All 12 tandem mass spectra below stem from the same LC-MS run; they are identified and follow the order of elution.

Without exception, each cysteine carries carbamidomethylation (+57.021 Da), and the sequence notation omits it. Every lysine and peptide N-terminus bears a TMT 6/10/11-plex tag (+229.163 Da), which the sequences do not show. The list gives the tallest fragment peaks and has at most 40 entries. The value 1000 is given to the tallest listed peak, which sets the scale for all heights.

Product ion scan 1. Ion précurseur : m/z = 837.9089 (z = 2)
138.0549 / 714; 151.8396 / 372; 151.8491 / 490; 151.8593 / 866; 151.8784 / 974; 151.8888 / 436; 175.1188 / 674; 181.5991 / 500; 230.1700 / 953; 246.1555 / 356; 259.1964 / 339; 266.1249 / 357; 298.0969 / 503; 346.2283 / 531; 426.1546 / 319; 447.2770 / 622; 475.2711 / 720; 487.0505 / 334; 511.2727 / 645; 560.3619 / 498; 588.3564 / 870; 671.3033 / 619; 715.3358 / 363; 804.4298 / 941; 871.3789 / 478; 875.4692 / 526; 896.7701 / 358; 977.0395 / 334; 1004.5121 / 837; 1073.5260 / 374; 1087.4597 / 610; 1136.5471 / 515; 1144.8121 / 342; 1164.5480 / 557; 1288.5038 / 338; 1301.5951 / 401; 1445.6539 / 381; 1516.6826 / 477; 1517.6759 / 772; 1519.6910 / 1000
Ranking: {"GSTISEAECHQAR": 0.99}
Ions assigned: y1 at 175.1188 | y2 at 246.1555 | y4 at 511.2727 | y5 at 671.3033 | y7 at 871.3789 | y9 at 1087.4597 | b3 at 475.2711 | b4 at 588.3564 | b6 at 804.4298 | b7 at 875.4692 | b8 at 1004.5121 | b9 at 1164.5480 | b10 at 1301.5951 | b11^2 at 715.3358 | a1 at 259.1964 | a2 at 346.2283 | a3 at 447.2770 | a4 at 560.3619 | a9 at 1136.5471 | internal-HQ at 266.1249 | internal-CH at 298.0969 | internal-CHQ at 426.1546 | whole tag at 230.1700

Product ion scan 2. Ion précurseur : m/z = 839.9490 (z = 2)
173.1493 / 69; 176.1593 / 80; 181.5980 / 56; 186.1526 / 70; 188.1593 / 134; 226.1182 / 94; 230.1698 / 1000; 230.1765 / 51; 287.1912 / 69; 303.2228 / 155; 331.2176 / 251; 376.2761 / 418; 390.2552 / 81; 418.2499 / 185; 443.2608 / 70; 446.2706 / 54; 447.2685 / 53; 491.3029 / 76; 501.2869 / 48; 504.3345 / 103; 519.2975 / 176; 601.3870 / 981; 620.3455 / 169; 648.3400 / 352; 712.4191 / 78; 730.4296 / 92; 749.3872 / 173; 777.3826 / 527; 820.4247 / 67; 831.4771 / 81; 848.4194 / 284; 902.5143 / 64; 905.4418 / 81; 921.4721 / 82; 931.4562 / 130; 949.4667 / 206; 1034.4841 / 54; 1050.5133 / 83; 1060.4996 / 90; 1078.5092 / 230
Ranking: {"TSTEEATEPQK": 0.99}
Ions assigned: y1 at 376.2761 | y2 at 504.3345 | y3 at 601.3870 | y4 at 730.4296 | y5 at 831.4771 | y6 at 902.5143 | b1 at 331.2176 | b2 at 418.2499 | b3 at 519.2975 | b4 at 648.3400 | b5 at 777.3826 | b6 at 848.4194 | b7 at 949.4667 | b8 at 1078.5092 | y4-H2O at 712.4191 | b3-H2O at 501.2869 | b7-H2O at 931.4562 | b8-H2O at 1060.4996 | a1 at 303.2228 | a2 at 390.2552 | a3 at 491.3029 | a4 at 620.3455 | a5 at 749.3872 | a6 at 820.4247 | a7 at 921.4721 | a8 at 1050.5133 | internal-PQ at 226.1182 | whole tag at 230.1698

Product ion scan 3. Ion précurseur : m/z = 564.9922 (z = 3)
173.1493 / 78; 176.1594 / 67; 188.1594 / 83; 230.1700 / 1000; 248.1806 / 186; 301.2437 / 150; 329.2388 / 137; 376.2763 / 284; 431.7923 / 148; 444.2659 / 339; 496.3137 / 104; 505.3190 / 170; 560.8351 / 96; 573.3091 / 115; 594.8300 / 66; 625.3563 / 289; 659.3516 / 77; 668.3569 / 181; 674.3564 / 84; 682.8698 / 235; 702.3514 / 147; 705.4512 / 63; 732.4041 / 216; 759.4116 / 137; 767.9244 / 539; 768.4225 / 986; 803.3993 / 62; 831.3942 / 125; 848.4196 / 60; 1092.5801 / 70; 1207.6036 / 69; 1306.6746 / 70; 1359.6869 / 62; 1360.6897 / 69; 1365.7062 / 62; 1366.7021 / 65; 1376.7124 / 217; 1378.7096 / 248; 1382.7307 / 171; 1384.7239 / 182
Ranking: {"VDEEEKEK": 0.99}
Ions assigned: y1 at 376.2763 | y2 at 505.3190 | y3^2 at 431.7923 | y4^2 at 496.3137 | y5^2 at 560.8351 | y6^2 at 625.3563 | y7^2 at 682.8698 | b1 at 329.2388 | b2 at 444.2659 | b3 at 573.3091 | b4 at 702.3514 | b5 at 831.3942 | b6^2 at 594.8300 | b7^2 at 659.3516 | y7-NH3^2 at 674.3564 | a1 at 301.2437 | a5 at 803.3993 | whole tag at 230.1700

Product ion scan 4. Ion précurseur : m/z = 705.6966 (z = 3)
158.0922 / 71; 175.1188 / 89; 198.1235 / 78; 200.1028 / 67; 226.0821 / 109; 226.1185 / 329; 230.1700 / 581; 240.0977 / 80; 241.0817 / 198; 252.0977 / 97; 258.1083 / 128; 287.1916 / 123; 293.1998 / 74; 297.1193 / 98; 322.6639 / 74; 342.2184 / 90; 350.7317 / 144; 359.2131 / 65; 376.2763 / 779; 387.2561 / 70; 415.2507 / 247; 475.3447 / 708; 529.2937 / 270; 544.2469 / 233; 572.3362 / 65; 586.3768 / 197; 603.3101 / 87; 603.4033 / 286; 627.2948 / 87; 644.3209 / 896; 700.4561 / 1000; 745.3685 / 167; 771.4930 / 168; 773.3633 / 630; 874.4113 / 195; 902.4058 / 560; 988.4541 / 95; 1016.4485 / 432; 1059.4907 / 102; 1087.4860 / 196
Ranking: {"GQNDEENAQEAPQVK": 0.99}
Ions assigned: y1 at 376.2763 | y2 at 475.3447 | y3 at 603.4033 | y4 at 700.4561 | y4^2 at 350.7317 | y5 at 771.4930 | b1 at 287.1916 | b2 at 415.2507 | b3 at 529.2937 | b4 at 644.3209 | b5 at 773.3633 | b6 at 902.4058 | b7 at 1016.4485 | b8 at 1087.4860 | y3-NH3 at 586.3768 | y4-NH3^2 at 342.2184 | b4-NH3 at 627.2948 | a2 at 387.2561 | a5 at 745.3685 | a6 at 874.4113 | a7 at 988.4541 | a8 at 1059.4907 | internal-PQ-CO at 198.1235 | internal-AQ at 200.1028 | internal-PQ at 226.1185 | internal-QE-H2O at 240.0977 | internal-QE at 258.1083 | whole tag at 230.1700

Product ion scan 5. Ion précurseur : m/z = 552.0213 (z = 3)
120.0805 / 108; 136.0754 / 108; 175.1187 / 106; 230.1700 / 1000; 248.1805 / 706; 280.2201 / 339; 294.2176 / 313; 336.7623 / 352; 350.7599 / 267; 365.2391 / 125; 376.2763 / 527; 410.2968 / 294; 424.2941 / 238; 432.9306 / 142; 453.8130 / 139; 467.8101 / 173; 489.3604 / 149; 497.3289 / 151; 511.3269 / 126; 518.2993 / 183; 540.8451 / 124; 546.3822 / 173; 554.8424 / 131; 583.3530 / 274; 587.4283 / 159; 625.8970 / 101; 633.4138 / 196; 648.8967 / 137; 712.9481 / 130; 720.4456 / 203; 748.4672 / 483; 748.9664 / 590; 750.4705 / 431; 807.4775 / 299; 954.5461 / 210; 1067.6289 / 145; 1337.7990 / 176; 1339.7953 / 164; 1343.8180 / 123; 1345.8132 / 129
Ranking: {"KLFSSSGLK": 0.99}
Ions assigned: y1 at 376.2763 | y2 at 489.3604 | y3 at 546.3822 | y4 at 633.4138 | y5 at 720.4456 | y6 at 807.4775 | y7 at 954.5461 | y8 at 1067.6289 | b1 at 587.4283 | b1^2 at 294.2176 | b2^2 at 350.7599 | b3^2 at 424.2941 | b4^2 at 467.8101 | b5^2 at 511.3269 | b6^2 at 554.8424 | b7^2 at 583.3530 | imm F at 120.0805 | whole tag at 230.1700

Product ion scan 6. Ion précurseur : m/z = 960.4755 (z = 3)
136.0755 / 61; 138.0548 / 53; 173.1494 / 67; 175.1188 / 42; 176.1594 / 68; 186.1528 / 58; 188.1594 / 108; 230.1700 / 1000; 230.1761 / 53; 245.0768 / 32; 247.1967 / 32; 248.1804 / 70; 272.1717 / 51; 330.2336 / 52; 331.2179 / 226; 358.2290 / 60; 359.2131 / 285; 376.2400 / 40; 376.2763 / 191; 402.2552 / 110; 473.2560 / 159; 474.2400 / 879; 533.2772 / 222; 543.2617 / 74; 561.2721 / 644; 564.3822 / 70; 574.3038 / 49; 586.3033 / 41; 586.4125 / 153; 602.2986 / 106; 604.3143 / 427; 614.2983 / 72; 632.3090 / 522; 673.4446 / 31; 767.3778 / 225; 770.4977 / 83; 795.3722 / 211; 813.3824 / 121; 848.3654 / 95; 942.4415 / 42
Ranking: {"QDEMDESDDDLDDKPSPIK": 0.99}
Ions assigned: y1 at 376.2763 | y3 at 586.4125 | y4 at 673.4446 | y5 at 770.4977 | y6^2 at 564.3822 | b1 at 358.2290 | b2 at 473.2560 | b3 at 602.2986 | b5 at 848.3654 | a1 at 330.2336 | a3 at 574.3038 | whole tag at 230.1700

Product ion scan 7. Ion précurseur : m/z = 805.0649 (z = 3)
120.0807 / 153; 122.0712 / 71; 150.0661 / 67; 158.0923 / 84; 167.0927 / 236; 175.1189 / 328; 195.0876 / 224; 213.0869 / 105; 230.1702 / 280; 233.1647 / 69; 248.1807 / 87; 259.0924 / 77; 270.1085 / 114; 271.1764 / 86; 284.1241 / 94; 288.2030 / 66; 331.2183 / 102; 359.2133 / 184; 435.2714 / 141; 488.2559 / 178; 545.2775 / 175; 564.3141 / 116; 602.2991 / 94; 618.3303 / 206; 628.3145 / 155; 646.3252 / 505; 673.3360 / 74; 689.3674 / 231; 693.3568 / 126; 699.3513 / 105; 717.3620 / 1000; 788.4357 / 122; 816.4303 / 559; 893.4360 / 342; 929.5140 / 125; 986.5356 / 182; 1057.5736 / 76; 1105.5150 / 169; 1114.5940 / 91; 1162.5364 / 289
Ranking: {"EEGTAVLGAGHGPDAEEEFLR": 0.99}
Ions assigned: y1 at 175.1189 | y2 at 288.2030 | y3 at 435.2714 | y4 at 564.3141 | y5 at 693.3568 | y7 at 893.4360 | y9 at 1105.5150 | y10 at 1162.5364 | b1 at 359.2133 | b2 at 488.2559 | b3 at 545.2775 | b4 at 646.3252 | b5 at 717.3620 | b6 at 816.4303 | b7 at 929.5140 | b8 at 986.5356 | b9 at 1057.5736 | b10 at 1114.5940 | y1-NH3 at 158.0923 | y2-NH3 at 271.1764 | b4-H2O at 628.3145 | b5-H2O at 699.3513 | a1 at 331.2183 | a4 at 618.3303 | a5 at 689.3674 | a6 at 788.4357 | internal-GH-CO at 167.0927 | internal-GH at 195.0876 | internal-PD at 213.0869 | internal-EE at 259.0924 | internal-GPD at 270.1085 | internal-PDA at 284.1241 | imm F at 120.0807 | whole tag at 230.1702

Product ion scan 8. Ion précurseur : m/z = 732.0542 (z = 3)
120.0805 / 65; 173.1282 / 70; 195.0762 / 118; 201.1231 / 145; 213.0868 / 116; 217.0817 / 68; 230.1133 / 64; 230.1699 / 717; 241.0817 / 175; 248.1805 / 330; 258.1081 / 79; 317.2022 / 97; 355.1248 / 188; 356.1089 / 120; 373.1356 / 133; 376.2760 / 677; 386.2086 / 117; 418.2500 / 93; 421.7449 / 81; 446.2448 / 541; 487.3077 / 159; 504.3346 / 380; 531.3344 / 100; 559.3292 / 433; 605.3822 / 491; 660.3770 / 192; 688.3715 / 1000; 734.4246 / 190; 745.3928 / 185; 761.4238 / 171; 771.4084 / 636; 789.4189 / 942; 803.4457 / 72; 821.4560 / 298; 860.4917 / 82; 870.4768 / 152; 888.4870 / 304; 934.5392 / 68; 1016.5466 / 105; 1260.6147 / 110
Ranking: {"SELETVQEDLSETQK": 0.99}
Ions assigned: y1 at 376.2760 | y2 at 504.3346 | y3 at 605.3822 | y4 at 734.4246 | y5 at 821.4560 | y6 at 934.5392 | b1 at 317.2022 | b2 at 446.2448 | b3 at 559.3292 | b4 at 688.3715 | b5 at 789.4189 | b6 at 888.4870 | b7 at 1016.5466 | b9 at 1260.6147 | y2-NH3 at 487.3077 | y5-H2O at 803.4457 | b5-H2O at 771.4084 | b6-H2O at 870.4768 | a2 at 418.2500 | a3 at 531.3344 | a4 at 660.3770 | a5 at 761.4238 | a6 at 860.4917 | internal-TV-CO at 173.1282 | internal-TV at 201.1231 | internal-SE at 217.0817 | internal-TQ at 230.1133 | internal-QE at 258.1081 | internal-QED-H2O at 355.1248 | internal-QED at 373.1356 | whole tag at 230.1699

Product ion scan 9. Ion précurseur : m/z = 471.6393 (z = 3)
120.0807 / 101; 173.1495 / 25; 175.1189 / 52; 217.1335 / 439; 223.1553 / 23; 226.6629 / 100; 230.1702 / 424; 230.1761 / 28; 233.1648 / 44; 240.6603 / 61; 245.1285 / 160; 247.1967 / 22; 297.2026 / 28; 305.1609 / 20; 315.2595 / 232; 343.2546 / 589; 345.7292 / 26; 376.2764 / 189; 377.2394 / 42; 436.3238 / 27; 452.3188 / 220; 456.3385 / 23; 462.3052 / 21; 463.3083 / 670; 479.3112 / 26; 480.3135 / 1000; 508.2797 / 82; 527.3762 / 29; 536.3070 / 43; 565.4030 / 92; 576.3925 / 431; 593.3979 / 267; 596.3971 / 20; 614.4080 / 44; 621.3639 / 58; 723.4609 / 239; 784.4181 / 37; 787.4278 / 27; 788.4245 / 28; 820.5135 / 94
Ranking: {"IHIPFISK": 0.99}
Ions assigned: y1 at 376.2764 | y2 at 463.3083 | y3 at 576.3925 | y4 at 723.4609 | y5 at 820.5135 | b1 at 343.2546 | b2 at 480.3135 | b2^2 at 240.6603 | b3 at 593.3979 | b3^2 at 297.2026 | b4^2 at 345.7292 | y2-H2O^2 at 223.1553 | b2-H2O at 462.3052 | a1 at 315.2595 | a2 at 452.3188 | a3 at 565.4030 | internal-PF-CO at 217.1335 | internal-PF at 245.1285 | imm F at 120.0807 | whole tag at 230.1702

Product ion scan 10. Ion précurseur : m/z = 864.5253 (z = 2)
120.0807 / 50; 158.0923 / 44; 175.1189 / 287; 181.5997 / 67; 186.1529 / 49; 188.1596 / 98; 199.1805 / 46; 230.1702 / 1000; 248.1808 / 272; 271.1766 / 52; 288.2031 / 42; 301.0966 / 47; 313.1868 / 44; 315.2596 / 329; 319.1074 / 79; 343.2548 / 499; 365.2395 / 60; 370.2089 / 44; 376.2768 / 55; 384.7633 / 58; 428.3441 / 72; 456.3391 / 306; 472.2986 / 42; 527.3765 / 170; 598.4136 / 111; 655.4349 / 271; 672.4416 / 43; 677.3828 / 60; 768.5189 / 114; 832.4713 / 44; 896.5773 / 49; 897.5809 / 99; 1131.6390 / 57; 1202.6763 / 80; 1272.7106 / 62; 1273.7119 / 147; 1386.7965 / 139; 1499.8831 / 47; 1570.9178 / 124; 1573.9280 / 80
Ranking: {"LLAAGLQCSALLLR": 0.99}
Ions assigned: y1 at 175.1189 | y2 at 288.2031 | y6 at 672.4416 | y7 at 832.4713 | y12 at 1272.7106 | b1 at 343.2548 | b2 at 456.3391 | b3 at 527.3765 | b4 at 598.4136 | b5 at 655.4349 | b6 at 768.5189 | b7 at 896.5773 | y1-NH3 at 158.0923 | y2-NH3 at 271.1766 | a1 at 315.2596 | a2 at 428.3441 | internal-CSA-H2O at 301.0966 | internal-LAAG at 313.1868 | internal-CSA at 319.1074 | internal-AGLQ at 370.2089 | whole tag at 230.1702

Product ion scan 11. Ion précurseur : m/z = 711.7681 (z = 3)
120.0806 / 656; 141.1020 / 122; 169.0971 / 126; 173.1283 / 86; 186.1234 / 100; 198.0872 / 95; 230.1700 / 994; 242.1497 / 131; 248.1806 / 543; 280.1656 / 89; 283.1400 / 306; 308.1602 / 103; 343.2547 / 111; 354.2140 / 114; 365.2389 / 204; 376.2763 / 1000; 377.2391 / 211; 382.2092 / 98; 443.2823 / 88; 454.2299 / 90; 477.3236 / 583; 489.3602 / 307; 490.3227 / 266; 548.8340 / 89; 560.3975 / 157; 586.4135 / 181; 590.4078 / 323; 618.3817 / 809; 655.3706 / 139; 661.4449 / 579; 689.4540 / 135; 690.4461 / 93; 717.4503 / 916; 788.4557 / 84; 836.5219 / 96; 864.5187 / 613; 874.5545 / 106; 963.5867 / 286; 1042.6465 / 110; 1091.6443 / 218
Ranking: {"FLQVFVQPANVAITK": 0.99}
Ions assigned: y1 at 376.2763 | y2 at 477.3236 | y3 at 590.4078 | y4 at 661.4449 | y6 at 874.5545 | y8 at 1042.6465 | b1 at 377.2391 | b2 at 490.3227 | b3 at 618.3817 | b4 at 717.4503 | b5 at 864.5187 | b6 at 963.5867 | b7 at 1091.6443 | a4 at 689.4540 | a5 at 836.5219 | internal-PA-CO at 141.1020 | internal-PA at 169.0971 | internal-LQ at 242.1497 | internal-PAN at 283.1400 | internal-PANV at 382.2092 | imm F at 120.0806 | whole tag at 230.1700

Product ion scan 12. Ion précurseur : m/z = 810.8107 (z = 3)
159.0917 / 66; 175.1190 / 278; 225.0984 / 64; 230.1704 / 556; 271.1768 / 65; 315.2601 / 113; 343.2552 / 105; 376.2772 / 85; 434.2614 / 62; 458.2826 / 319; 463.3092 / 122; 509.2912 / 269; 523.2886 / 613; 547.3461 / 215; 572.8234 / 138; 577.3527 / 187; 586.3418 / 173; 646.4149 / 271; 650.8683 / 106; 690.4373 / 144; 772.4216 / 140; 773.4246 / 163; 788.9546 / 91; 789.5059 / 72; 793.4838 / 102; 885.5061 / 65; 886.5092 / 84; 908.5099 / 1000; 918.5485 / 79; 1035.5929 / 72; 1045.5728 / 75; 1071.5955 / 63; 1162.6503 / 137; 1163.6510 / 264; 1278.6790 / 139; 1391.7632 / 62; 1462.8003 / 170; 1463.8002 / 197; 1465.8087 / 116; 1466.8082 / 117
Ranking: {"FGLVFDHVVGIVEVINSK": 0.99}
Ions assigned: y1 at 376.2772 | y2 at 463.3092 | y3 at 577.3527 | y4 at 690.4373 | y5 at 789.5059 | y6 at 918.5485 | b2 at 434.2614 | b3 at 547.3461 | b4 at 646.4149 | b5 at 793.4838 | b6 at 908.5099 | b7 at 1045.5728 | b7^2 at 523.2886 | b8^2 at 572.8234 | b10^2 at 650.8683 | whole tag at 230.1704

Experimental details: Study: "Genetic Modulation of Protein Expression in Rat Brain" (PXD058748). This sample is of Rattus norvegicus origin. Sample details: material: whole brain. The proteins had been digested by trypsin. Precursors were fragmented using HCD; instrument: Orbitrap Fusion.